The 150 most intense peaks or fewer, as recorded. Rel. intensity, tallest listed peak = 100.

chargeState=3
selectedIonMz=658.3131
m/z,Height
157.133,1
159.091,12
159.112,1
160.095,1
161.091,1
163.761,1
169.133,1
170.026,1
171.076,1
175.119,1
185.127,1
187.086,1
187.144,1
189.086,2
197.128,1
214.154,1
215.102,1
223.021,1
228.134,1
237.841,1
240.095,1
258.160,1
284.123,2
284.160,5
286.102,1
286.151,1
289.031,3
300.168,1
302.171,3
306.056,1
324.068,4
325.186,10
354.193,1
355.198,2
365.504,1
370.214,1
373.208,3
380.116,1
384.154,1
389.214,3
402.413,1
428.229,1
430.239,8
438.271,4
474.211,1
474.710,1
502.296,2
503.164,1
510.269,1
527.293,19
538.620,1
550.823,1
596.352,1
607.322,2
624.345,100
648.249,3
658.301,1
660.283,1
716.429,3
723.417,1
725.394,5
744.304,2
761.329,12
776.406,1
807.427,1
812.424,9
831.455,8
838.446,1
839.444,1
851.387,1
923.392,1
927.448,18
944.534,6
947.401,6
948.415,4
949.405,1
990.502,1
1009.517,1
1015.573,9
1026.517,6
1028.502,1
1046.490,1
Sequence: TC(cys)PVQLWVDSTPPPGTR [highly likely, 90%]
Mods: cysteinylation on C2; Chemical formula: C85H133N23O27S2; Monoisotopic mass: 1971.9183 Da; Precursor error: -0.4 ppm; Explained intensity: 74%; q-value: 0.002; Protein: Cellular tumor antigen p53 (TP53, P04637); Protein positions: 140-156; Measured neutral mass: 1971.917 Da; Residues the ladder does not order: T1-C2, P3-Q5, P14-T16
Fragment matches: 175.119 is y1, 430.239 is y4, 527.293 is y5, 624.345 is y6, 725.394 is y7, 812.424 is y8, 927.448 is y9, 1026.517 is y10, 324.068 is b2, 648.249 is b5, 761.329 is b6, 947.401 is b7, 510.269 is y5-NH3, 607.322 is y6-NH3, 354.193 is y7-H2O²⁺, 306.056 is b2-H2O, 744.304 is b6-NH3, 161.091 is int ST-CO, 169.133 is int PV-CO, 171.076 is int ST-H2O, 189.086 is int ST, 197.128 is int PV, 215.102 is int VD, 228.134 is int VQ, 300.168 is int LW, 325.186 is int PVQ, 428.229 is int QLW, 438.271 is int PVQL, 723.417 is int PVQLWV, 159.091 is imm. W, 160.095 is imm. W+i

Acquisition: The sample comes from Homo sapiens. The study develops a BioID proximity-labelling design for endogenous p53 in which a T2A-BirA* module is knocked into the TP53 locus and a base editor converts T2A cleavage into a p53-BirA* fusion, giving isogenic control and bait populations. Endogenous-design samples are compared with forced overexpression of p53-BirA* and parental controls by label-free quantification after doxorubicin treatment, in biological triplicate. Conditions of this sample: strain: HCT116; material: cells; treatment: doxorubicin and biotin; dose: doxorubicin 1 µM; biotin 50 µM; time: 24 h; medium: McCoy's 5A with dialyzed FBS; extract: streptavidin enrichment of biotinylated proteins. Peptides were generated by digestion with trypsin. Acquired on Q Exactive. Fragment m/z values are singly charged equivalents where a charge could be assigned, and as recorded otherwise.